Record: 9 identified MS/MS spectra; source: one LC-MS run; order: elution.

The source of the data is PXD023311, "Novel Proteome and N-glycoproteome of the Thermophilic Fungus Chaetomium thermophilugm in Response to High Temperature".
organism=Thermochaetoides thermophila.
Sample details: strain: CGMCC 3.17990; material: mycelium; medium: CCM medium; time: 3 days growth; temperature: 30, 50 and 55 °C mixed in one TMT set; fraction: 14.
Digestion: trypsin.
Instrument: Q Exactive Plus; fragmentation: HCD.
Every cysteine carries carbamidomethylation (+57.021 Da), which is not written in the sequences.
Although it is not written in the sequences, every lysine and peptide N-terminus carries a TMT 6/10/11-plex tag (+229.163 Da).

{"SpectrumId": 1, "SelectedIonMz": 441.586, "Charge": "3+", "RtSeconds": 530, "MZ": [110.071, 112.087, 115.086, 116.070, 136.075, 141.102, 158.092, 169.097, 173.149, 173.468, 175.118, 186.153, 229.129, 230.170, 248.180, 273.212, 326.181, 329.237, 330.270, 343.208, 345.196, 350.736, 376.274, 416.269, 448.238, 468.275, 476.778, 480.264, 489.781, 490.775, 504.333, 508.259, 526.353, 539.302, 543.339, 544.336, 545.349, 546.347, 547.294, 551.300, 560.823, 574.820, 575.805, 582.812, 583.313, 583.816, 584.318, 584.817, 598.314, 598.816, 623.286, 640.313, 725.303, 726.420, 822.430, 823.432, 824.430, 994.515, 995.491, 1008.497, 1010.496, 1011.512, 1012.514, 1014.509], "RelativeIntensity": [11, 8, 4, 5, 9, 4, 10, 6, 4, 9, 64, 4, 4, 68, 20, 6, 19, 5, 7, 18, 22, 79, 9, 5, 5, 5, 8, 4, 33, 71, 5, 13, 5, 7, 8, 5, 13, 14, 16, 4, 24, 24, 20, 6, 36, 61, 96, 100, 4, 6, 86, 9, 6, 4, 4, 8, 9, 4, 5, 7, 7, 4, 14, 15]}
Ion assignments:
- imm(R-NH3), 112.087
- imm(Y), 136.075
- y1-NH3, 158.092
- y1, 175.118
- y2-NH3, 229.129
- intact tag, 230.170
- y3-NH3, 326.181
- y3, 343.208
- b1, 345.196
- y4++, 350.736
- a2, 480.264
- y6++, 489.781
- b4++, 490.775
- b2, 508.259
- internal KPA, 526.353
- b5++, 539.302
- b6++, 574.820
- b3, 623.286
Call: DYDKPAR
Probability correct: 0.99
Other possibilities: none
Cleavages seen: 6 of 6
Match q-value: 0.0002
Neutral mass: 1321.736 Da
Residues whose order the peaks leave open: none

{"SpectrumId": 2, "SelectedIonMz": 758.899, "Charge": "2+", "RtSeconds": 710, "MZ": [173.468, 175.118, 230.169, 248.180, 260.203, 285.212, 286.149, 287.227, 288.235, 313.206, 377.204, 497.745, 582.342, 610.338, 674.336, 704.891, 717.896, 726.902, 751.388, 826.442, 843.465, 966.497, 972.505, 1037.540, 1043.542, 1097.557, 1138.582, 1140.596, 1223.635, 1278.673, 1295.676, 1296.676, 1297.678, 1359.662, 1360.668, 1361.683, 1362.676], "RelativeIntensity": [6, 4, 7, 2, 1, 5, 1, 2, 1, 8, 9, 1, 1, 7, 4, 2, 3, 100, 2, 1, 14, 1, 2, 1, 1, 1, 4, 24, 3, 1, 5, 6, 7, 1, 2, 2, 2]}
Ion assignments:
- y1, 175.118
- intact tag, 230.169
- y2-NH3, 286.149
- b1, 377.204
- b4-CH4SO, 610.338
- b4, 674.336
- precursor-CH4SO++, 726.902
- y8-NH3, 826.442
- y8, 843.465
- y9, 972.505
- b9-CH4SO, 1037.540
- y10, 1043.542
- y11, 1140.596
Call: M[+15.9949]PAEPGTTALQR
Probability correct: 0.90
Other possibilities: none
Cleavages seen: 5 of 11
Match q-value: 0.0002
Neutral mass: 1515.783 Da
Residues whose order the peaks leave open: P5-Q11

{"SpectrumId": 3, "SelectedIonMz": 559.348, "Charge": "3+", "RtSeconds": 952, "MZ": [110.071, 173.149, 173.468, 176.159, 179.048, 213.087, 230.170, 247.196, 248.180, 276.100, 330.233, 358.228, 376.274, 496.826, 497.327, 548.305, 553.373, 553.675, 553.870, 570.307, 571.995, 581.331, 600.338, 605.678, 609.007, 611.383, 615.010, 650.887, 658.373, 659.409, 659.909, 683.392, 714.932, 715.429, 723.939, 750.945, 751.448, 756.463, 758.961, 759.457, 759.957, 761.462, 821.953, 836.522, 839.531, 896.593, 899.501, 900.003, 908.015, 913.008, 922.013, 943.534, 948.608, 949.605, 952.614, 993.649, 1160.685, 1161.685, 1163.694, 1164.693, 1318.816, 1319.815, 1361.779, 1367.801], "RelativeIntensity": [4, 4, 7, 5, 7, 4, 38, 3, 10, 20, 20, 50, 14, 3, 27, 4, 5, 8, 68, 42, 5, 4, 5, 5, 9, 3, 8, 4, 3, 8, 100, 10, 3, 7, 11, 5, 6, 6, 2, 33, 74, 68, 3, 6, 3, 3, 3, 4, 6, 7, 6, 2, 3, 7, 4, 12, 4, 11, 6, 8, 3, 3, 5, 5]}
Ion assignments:
- internal PD, 213.087
- intact tag, 230.170
- a1, 330.233
- b1, 358.228
- y1, 376.274
- y4++, 497.327
- precursor-NH3+++, 553.675
- y5++, 553.870
- b3, 570.307
- y6++, 611.383
- b7++, 650.887
- y7++, 659.909
- b4, 683.392
- y3, 896.593
- y4, 993.649
- y7, 1318.816
- y7 13C, 1319.815
Call: QPDLPYKK
Probability correct: 0.99
Other possibilities: none
Cleavages seen: 6 of 7
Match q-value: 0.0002
Neutral mass: 1675.022 Da
Residues whose order the peaks leave open: Y6-K7

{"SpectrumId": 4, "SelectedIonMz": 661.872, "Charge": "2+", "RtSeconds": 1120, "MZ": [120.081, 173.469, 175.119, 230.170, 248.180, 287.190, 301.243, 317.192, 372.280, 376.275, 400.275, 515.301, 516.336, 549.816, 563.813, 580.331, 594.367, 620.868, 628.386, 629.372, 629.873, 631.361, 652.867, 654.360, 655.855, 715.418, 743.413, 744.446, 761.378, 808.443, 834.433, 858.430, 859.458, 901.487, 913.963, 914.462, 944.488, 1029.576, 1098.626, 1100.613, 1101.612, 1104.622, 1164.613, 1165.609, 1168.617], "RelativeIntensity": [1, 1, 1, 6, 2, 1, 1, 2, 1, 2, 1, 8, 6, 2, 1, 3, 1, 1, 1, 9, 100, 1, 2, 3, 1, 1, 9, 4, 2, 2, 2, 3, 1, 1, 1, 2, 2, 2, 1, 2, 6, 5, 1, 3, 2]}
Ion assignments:
- intact tag, 230.170
- b1, 287.190
- a2, 372.280
- y1, 376.275
- b2, 400.275
- b3, 515.301
- y3-CH4SO, 516.336
- y3, 580.331
- b4, 628.386
- precursor-CH4SO++, 629.873
- y4-CH4SO, 631.361
- precursor-H2O++, 652.867
- a5, 715.418
- b5, 743.413
- y5-CH4SO, 744.446
- y5, 808.443
Call: GLDLDGM[+15.9949]K
Probability correct: 0.90
Other possibilities: none
Cleavages seen: 6 of 7
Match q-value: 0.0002
Neutral mass: 1321.729 Da
Residues whose order the peaks leave open: G6-M7

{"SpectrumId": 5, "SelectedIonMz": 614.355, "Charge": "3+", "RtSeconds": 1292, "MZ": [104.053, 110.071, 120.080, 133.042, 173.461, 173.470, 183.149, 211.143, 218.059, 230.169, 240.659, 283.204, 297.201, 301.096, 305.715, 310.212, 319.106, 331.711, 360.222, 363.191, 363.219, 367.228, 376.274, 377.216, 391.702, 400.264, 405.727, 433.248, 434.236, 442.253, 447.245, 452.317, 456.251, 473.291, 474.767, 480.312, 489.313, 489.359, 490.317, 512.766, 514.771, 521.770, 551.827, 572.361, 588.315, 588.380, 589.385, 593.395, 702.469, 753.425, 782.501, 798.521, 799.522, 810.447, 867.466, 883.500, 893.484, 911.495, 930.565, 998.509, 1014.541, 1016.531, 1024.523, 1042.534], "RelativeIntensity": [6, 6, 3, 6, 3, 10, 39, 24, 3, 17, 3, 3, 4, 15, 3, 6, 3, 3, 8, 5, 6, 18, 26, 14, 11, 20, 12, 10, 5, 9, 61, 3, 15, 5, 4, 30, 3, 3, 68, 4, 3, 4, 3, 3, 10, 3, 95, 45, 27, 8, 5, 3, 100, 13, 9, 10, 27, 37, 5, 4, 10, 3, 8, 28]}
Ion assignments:
- imm(M), 104.053
- imm(H), 110.071
- imm(C(cam)), 133.042
- internal PI-CO, 183.149
- internal PI, 211.143
- internal CG, 218.059
- intact tag, 230.169
- b2++, 240.659
- b3++, 297.201
- internal CGT-H2O, 301.096
- internal PIV, 310.212
- internal CGT, 319.106
- b1, 367.228
- y1, 376.274
- b4++, 377.216
- y5++, 400.264
- b5++, 405.727
- b6-H2O++, 447.245
- a2, 452.317
- b6++, 456.251
- y2-NH3, 473.291
- b2, 480.312
- y2, 490.317
- b7-H2O++, 512.766
- b7++, 521.770
- y3-NH3, 572.361
- y3, 589.385
- b3, 593.395
- y4, 702.469
- b4, 753.425
- y5-NH3, 782.501
- y5, 799.522
- b5, 810.447
- a6, 883.500
- b6-H2O, 893.484
- b6, 911.495
- y6, 930.565
- a7, 1014.541
- b7-H2O, 1024.523
- b7, 1042.534
Call: HLLCGTMPIVNK
Probability correct: 0.99
Other possibilities: none
Cleavages seen: 11 of 11
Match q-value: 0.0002
Neutral mass: 1840.043 Da
Residues whose order the peaks leave open: none

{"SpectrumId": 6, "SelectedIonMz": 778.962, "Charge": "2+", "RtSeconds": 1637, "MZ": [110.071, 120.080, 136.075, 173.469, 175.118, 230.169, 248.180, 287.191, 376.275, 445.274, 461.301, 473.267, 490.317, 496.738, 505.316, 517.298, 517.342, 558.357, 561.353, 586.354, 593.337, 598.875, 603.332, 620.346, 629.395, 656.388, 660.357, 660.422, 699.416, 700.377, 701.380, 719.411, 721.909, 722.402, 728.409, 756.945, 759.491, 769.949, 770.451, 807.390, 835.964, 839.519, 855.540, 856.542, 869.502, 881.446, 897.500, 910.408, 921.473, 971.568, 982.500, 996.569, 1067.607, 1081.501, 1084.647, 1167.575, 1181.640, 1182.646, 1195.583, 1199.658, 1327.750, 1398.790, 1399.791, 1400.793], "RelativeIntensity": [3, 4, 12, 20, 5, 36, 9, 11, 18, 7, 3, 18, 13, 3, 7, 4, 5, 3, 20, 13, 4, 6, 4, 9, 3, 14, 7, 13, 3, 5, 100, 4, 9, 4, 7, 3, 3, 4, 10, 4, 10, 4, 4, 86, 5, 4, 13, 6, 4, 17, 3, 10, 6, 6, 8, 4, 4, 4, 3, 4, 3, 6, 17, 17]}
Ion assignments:
- intact tag, 230.169
- b1, 287.191
- y1, 376.275
- a2, 445.274
- b2, 473.267
- y2, 490.317
- a3, 558.357
- y3, 561.353
- b3, 586.354
- y4, 660.422
- b4, 701.380
- y5, 759.491
- precursor-H2O++, 769.949
- precursor-NH3++, 770.451
- y6-NH3, 839.519
- y6, 856.542
- a6, 869.502
- b6, 897.500
- y7, 971.568
- b7, 996.569
- b8, 1067.607
- y8, 1084.647
- b9, 1181.640
- b9 13C, 1182.646
Call: GWLDPVVANK
Probability correct: 0.99
Other possibilities: none
Cleavages seen: 9 of 9
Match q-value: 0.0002
Neutral mass: 1555.909 Da
Residues whose order the peaks leave open: none

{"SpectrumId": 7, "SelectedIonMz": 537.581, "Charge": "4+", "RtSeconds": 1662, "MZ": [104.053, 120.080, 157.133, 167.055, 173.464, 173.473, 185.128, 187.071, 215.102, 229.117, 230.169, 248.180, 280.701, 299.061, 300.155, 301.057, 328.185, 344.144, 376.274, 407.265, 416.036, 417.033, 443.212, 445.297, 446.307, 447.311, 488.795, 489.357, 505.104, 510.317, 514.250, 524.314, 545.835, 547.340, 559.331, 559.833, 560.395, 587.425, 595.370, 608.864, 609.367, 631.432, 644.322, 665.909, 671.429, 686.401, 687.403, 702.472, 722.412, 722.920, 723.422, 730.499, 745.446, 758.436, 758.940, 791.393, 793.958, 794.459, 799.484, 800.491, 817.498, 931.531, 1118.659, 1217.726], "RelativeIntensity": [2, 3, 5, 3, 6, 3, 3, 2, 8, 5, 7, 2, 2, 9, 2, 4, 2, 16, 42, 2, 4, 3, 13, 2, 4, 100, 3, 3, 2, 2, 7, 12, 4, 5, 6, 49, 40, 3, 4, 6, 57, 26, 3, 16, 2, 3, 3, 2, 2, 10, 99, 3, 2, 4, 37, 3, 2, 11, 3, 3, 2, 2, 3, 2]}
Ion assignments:
- internal AI-CO, 157.133
- internal AI, 185.128
- internal DA, 187.071
- internal LD, 229.117
- intact tag, 230.169
- y3++, 280.701
- internal LDA, 300.155
- internal VLD, 328.185
- y1, 376.274
- b3++, 407.265
- y2, 447.311
- b4++, 488.795
- b5++, 524.314
- b6++, 559.833
- y3, 560.395
- b1, 587.425
- b7++, 609.367
- y4, 631.432
- b8++, 665.909
- y5, 702.472
- b9++, 723.422
- b10++, 758.940
- b11++, 794.459
- y6-H2O, 799.484
- y6, 817.498
- b6, 1118.659
- b7, 1217.726
Call: KPEYAAVLDAAIAK
Probability correct: 0.99
Other possibilities: none
Cleavages seen: 12 of 13
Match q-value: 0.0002
Neutral mass: 2146.295 Da
Residues whose order the peaks leave open: P2-E3

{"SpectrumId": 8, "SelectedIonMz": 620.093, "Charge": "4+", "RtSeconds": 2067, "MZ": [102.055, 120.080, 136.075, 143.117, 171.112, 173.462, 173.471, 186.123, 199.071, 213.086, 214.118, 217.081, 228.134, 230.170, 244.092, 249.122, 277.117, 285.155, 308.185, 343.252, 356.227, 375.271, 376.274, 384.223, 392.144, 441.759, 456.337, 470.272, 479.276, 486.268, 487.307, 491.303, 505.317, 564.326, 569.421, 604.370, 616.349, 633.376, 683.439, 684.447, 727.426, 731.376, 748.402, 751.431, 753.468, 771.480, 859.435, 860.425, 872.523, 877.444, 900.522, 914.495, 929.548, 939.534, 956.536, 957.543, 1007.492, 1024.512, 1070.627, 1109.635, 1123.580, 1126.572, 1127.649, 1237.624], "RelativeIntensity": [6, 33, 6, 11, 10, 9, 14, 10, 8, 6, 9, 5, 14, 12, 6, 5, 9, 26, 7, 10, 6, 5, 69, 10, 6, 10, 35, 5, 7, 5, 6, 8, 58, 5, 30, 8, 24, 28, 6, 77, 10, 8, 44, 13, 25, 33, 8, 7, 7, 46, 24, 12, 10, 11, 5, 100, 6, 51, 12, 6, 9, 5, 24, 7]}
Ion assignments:
- imm(E), 102.055
- imm(F), 120.080
- internal GL-CO, 143.117
- internal GL, 171.112
- internal NV-CO, 186.123
- internal SE-H2O, 199.071
- internal NV, 214.118
- internal SE, 217.081
- internal LN, 228.134
- intact tag, 230.170
- internal DQ, 244.092
- internal FE-CO, 249.122
- internal FE, 277.117
- internal GLN, 285.155
- y3-H2O++, 308.185
- b1, 343.252
- y1, 376.274
- internal GLNV, 384.223
- internal FED, 392.144
- b2, 456.337
- y2-H2O, 487.307
- y2, 505.317
- b3, 569.421
- y3-NH3, 616.349
- y3, 633.376
- b4, 684.447
- y4-NH3, 731.376
- y4, 748.402
- b5-H2O, 753.468
- b5, 771.480
- y5-H2O, 859.435
- y5-NH3, 860.425
- a6, 872.523
- y5, 877.444
- b6, 900.522
- a7, 929.548
- b7-H2O, 939.534
- b7, 957.543
- y6-NH3, 1007.492
- y6, 1024.512
- b8, 1070.627
- b9-H2O, 1109.635
- y7, 1123.580
- b9, 1127.649
- y8, 1237.624
Call: LLLDSEGLGLNVFEDQEK
Probability correct: 0.99
Other possibilities: none
Cleavages seen: 17 of 17
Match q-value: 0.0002
Neutral mass: 2476.343 Da
Residues whose order the peaks leave open: none

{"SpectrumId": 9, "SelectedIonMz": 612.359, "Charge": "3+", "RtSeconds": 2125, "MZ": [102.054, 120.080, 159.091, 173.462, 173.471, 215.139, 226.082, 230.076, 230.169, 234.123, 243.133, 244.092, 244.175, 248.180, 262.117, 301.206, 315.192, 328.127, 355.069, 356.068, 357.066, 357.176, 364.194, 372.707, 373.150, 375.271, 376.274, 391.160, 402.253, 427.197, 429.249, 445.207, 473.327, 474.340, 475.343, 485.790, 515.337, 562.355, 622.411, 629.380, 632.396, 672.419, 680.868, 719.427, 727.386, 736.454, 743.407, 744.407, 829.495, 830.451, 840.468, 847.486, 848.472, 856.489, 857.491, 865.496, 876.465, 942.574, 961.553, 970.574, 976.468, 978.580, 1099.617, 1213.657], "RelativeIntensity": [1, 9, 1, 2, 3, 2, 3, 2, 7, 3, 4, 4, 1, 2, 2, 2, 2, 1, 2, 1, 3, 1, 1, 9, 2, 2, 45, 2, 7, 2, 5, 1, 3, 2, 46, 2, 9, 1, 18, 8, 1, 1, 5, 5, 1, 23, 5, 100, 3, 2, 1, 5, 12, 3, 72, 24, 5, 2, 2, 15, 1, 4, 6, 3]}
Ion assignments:
- imm(E), 102.054
- imm(F), 120.080
- internal TL, 215.139
- internal EN-H2O, 226.082
- internal ND, 230.076
- intact tag, 230.169
- internal NF-CO, 234.123
- internal IE, 243.133
- internal EN, 244.092
- internal NF, 262.117
- b1, 301.206
- internal IEN, 357.176
- internal ENF-H2O, 373.150
- y1, 376.274
- internal ENF, 391.160
- b2, 402.253
- y2, 475.343
- b3, 515.337
- y3, 622.411
- b4, 629.380
- y4-NH3, 719.427
- b5-NH3, 727.386
- y4, 736.454
- b5, 744.407
- a6, 829.495
- b6-NH3, 840.468
- y5-H2O, 847.486
- y5-NH3, 848.472
- b6, 857.491
- y5, 865.496
- a7, 942.574
- y6-NH3, 961.553
- b7, 970.574
- y6, 978.580
- b8, 1099.617
- b9, 1213.657
Call: ATLNDLIENFVK
Probability correct: 0.99
Other possibilities: none
Cleavages seen: 11 of 11
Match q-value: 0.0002
Neutral mass: 1834.055 Da
Residues whose order the peaks leave open: none